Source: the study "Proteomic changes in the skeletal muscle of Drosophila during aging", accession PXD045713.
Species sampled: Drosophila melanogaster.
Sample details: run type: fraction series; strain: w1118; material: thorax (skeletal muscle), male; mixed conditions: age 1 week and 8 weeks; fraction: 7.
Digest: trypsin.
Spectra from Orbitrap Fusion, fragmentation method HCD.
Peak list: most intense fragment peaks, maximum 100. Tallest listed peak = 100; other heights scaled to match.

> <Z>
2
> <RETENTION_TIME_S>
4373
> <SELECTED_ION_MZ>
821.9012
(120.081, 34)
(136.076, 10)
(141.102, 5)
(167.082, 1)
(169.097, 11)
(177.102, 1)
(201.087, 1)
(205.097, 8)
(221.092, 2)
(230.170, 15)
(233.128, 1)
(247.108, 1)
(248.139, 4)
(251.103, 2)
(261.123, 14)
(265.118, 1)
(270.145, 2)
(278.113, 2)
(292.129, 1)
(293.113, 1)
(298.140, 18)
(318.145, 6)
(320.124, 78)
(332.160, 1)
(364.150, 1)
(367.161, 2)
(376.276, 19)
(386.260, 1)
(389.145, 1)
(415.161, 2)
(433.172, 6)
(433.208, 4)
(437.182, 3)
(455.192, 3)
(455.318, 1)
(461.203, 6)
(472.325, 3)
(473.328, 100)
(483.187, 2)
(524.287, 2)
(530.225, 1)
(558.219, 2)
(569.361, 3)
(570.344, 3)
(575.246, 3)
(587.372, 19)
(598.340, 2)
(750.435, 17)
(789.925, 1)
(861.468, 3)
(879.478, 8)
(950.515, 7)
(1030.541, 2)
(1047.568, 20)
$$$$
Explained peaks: y1 +K(tmt) (376.276) | y2 +P (473.328) | y3 +N (587.372) | y4 +Y (750.435) | y5 +E (879.478) | y6 +A (950.515) | y7 +P (1047.568) | y7^2 (524.287) | b2 +(ac)-AF (261.123) | b3 +G (318.145) | b4 +D (433.172) | y2-18 (455.318) | y3-18 (569.361) | y3-17 (570.344) | y5-18 (861.468) | y7-17 (1030.541) | b4-18 (415.161) | a2 (233.128) | internal PA-28 (141.102) | internal PA (169.097) | internal FG-28 (177.102) | internal AE (201.087) | internal FG (205.097) | internal EY-28 (265.118) | internal YN (278.113) | internal EY (293.113) | internal PAE (298.140) | internal FGD (320.124) | internal YPA (332.160) | internal AEY (364.150) | internal YPAE (461.203) | internal FGDY (483.187) | internal PAEYN (575.246) | imm. F (120.081) | imm. Y (136.076) | intact tag (230.170)
Assignment: (ac)-AFGDYPAEYNPK(tmt)
Match confidence: 99%
Could also be: none close
Modifications: acetylation on the N-terminus and a TMT 6/10/11-plex tag on K12
Formula: C74[13C]4H108N15[15N]O23
Monoisotopic mass: 1641.7878 Da
Cleavages seen: 10 of 11